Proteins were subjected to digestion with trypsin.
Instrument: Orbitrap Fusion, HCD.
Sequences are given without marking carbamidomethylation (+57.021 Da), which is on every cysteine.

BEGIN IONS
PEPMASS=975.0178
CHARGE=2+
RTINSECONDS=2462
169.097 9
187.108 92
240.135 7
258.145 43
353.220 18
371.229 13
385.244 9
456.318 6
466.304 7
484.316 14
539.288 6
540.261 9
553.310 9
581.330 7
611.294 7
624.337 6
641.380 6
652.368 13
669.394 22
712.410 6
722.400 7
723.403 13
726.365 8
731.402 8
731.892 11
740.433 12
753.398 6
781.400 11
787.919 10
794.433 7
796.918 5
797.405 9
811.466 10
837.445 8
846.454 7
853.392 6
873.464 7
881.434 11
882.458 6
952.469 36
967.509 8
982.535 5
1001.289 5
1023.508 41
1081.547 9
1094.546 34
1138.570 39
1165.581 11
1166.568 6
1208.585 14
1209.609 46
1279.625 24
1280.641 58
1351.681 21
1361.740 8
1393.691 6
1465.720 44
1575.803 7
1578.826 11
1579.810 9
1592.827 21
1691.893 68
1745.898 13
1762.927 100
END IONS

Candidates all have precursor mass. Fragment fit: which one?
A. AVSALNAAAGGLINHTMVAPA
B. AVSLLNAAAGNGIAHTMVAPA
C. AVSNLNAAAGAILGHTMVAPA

AVSLLNAAAGNGIAHTMVAPA, choice B.

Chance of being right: 99%
Peak assignments: y2-H2O at 169.097; y2 at 187.108; b3-H2O at 240.135; b3 at 258.145; b4-H2O at 353.220; b4 at 371.229; a5 at 456.318; b5-H2O at 466.304; b5 at 484.316; b6-NH3 at 581.330; b7-NH3 at 652.368; b7 at 669.394; b16-H2O^2+ at 722.400; b8-NH3 at 723.403; y7 at 726.365; b16^2+ at 731.402; b8 at 740.433; y17-NH3^2+ at 781.400; b17-H2O^2+ at 787.919; b9-NH3 at 794.433; b17^2+ at 796.918; y8 at 797.405; b9 at 811.466; b18-H2O^2+ at 837.445; b18^2+ at 846.454; b19-NH3^2+ at 873.464; y10 at 967.509; b11 at 982.535; y11 at 1081.547; y12 at 1138.570; y13 at 1209.609; y14 at 1280.641; y15 at 1351.681; y16 at 1465.720; b17-NH3 at 1575.803; y17 at 1578.826; b17 at 1592.827; b18 at 1691.893; b19-NH3 at 1745.898; b19 at 1762.927